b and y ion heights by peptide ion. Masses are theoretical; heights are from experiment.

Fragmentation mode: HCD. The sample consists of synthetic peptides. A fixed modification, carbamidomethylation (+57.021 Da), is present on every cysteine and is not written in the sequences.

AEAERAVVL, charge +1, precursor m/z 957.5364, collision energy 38
201.087	100	b2
231.170	5	y2
272.124	51	b3
401.167	26	b4
557.268	59	b5
557.377	39	y5
628.305	25	b6
727.373	24	b7
757.457	50	y7
826.442	21	b8

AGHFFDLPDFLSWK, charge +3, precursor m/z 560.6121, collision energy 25
147.113	2	y1
266.125	3	b3
333.192	3	y2
338.148	6	b6^2
340.692	2	y5^2
394.690	7	b7^2
413.193	3	b4
420.224	11	y3
443.216	2	b8^2
446.732	100	y7^2
500.730	2	b9^2
503.274	2	y8^2
533.308	9	y4
560.262	5	b5
574.264	1	b10^2
675.289	36	b6
680.377	14	y5
788.373	43	b7
795.404	21	y6
892.456	40	y7
1000.452	3	b9
1147.521	1	b10

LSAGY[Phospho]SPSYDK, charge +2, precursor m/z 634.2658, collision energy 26
147.113	4	y1
201.123	38	b2
262.140	8	y2
272.160	2	b3
329.182	3	b4
425.203	6	y3
498.689	22	y8^2
512.235	2	y4
534.208	100	y9^2
572.212	7	b5
577.724	41	y10^2
609.288	20	y5
659.244	3	b6
696.320	25	y6
843.328	1	b8
939.350	19	y7
996.371	76	y8
1006.392	1	b9
1067.408	82	y9
1121.419	2	b10
1154.440	41	y10

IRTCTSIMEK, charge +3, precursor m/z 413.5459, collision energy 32
147.113	55	y1
186.124	6	b3^2
204.102	2	y3^2
260.644	3	y4^2
266.139	3	b4^2
270.192	24	b2
276.155	50	y2
371.240	18	b3
407.196	100	y3
520.280	39	y4
531.271	36	b4
563.273	9	y9^2
607.312	33	y5
632.318	15	b5
708.360	8	y6
719.350	22	b6
832.435	3	b7

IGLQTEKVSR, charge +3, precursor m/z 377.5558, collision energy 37
171.113	32	b2
175.119	57	y1
245.161	6	y4^2
262.151	41	y2
309.682	1	y5^2
360.206	6	y6^2
361.219	48	y3
424.235	4	y7^2
480.777	2	y8^2
489.314	68	y4
509.288	4	y9^2
618.357	48	y5
719.405	100	y6
847.463	31	y7

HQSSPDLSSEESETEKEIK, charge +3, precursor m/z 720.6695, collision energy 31
147.113	32	y1
260.197	46	y2
266.125	62	b2
353.157	8	b3
374.216	3	y6^2
383.180	21	b7^2
389.239	12	y3
426.696	19	b8^2
440.189	26	b4
482.253	23	y8^2
517.334	20	y4
546.775	10	y9^2
599.255	2	b11^2
611.296	10	y10^2
642.771	3	b12^2
646.377	13	y5
652.269	100	b6
654.812	19	y11^2
698.328	18	y12^2
747.425	31	y6
754.870	14	y13^2
765.353	56	b7
852.385	33	b8
860.910	36	y15^2
876.467	19	y7
904.426	13	y16^2
939.417	21	b9
947.942	34	y17^2
950.906	34	b17^2
963.499	62	y8
1011.971	9	y18^2
1068.459	15	b10
1092.542	39	y9
1197.502	9	b11
1221.584	16	y10
1308.617	22	y11
1395.649	14	y12

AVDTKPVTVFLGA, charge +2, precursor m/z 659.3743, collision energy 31
147.076	24	y2
171.113	46	b2
260.160	33	y3
387.187	20	b4
407.229	10	y4
456.263	11	b9^2
812.451	23	b8
911.520	100	b9
1058.588	84	b10
1147.636	9	y11

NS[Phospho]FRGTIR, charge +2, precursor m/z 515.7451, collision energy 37
175.119	100	y1
288.203	8	y2
301.690	5	y5^2
375.224	39	y6^2
389.251	7	y3
446.272	75	y4